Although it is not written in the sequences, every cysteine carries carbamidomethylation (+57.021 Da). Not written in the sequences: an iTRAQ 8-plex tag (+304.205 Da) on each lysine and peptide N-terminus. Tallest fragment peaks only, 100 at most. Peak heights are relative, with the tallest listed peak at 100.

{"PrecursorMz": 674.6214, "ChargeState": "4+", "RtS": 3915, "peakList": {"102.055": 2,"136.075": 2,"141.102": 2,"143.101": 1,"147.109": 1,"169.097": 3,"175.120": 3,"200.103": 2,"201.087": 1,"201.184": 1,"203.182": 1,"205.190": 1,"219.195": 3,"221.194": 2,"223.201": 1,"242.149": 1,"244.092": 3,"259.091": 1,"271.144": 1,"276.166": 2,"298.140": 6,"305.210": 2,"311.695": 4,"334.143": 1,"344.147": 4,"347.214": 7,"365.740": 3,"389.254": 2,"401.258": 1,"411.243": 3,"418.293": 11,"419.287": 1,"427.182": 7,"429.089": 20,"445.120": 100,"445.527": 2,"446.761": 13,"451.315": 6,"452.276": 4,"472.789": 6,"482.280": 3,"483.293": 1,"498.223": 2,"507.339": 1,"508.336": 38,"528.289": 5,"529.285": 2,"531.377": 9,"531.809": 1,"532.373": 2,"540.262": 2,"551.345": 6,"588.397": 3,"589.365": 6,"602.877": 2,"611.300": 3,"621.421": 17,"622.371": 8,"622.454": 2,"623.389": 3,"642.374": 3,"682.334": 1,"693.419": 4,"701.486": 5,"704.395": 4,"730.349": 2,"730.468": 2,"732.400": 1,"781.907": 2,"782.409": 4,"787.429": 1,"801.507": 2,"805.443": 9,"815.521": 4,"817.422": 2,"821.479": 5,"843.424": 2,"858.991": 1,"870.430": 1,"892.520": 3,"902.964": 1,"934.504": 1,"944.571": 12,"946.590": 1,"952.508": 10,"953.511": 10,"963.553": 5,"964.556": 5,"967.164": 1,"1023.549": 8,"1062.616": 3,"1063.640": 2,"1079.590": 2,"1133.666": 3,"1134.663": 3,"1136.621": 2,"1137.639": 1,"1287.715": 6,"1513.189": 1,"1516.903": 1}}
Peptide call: FVAAQAAVAPAEELAFTDSLITR
Probability correct: 99%
Runners-up: none found
Error: +1.1 ppm | Cleavages seen: 18 of 22 | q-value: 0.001 | Observed mass: 2694.456 Da
Ion assignments: {"953.511": "y8 iso1", "952.508": "y8", "805.443": "y7", "1023.549": "y9", "622.371": "b3", "551.345": "b2", "589.365": "y5", "964.556": "b7 iso1", "821.479": "b5", "963.553": "b7", "693.419": "b4", "782.409": "y14++ iso1", "452.276": "b1", "704.395": "y6", "1062.616": "b8", "1134.663": "b9 iso1", "892.520": "b6", "1133.666": "b9", "175.120": "y1", "781.907": "y14++", "1136.621": "y10", "276.166": "y2", "305.210": "whole tag", "102.055": "imm E", "817.422": "y15++", "389.254": "y3", "934.504": "y8-H2O", "1137.639": "y10 iso1", "787.429": "y7-H2O"}

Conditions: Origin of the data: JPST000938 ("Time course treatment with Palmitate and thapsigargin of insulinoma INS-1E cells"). Source organism: Rattus rattus. Conditions of this sample: material: INS-1E insulinoma cells; strain: INS-1E. Proteolytic enzyme: trypsin. Measured on LTQ Orbitrap Velos (HCD).